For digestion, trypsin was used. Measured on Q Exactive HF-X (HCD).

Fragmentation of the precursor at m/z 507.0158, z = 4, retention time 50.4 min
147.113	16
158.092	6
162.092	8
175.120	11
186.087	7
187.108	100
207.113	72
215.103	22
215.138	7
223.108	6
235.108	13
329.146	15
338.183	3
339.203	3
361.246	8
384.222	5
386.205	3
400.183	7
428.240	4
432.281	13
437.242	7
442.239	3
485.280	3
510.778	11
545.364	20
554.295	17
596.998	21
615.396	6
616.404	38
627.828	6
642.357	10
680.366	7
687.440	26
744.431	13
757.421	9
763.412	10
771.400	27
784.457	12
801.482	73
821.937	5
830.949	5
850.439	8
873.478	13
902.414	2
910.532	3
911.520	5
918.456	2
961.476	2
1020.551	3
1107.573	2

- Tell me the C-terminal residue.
  Lysine, K.

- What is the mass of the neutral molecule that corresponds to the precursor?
  In daltons, 2024.034, from (m/z − 1.00728) × 4.

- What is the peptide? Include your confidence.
  LIRGDSEFSFEELRAQK
ID confidence: high, 99%
Close rivals: none

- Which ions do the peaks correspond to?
  y1 = 147.113 | y5 = 615.396 | y6 = 744.431 | y7 = 873.478 | y7²⁺ = 437.242 | y8 = 1020.551 | y8²⁺ = 510.778 | y9 = 1107.573 | y9²⁺ = 554.295 | y10²⁺ = 627.828 | b6 = 642.357 | b7 = 771.400 | b7²⁺ = 386.205 | b8 = 918.456 | y4-NH3 = 485.280 | y7-H2O²⁺ = 428.240 | internal-IRGD = 442.239

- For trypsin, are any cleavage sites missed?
  The peptide has 2, after R3 and R14.

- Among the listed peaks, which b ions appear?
  b6, b7 and b8.

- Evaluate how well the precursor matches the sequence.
  The computed m/z is 507.0155; the error is therefore +0.7 ppm.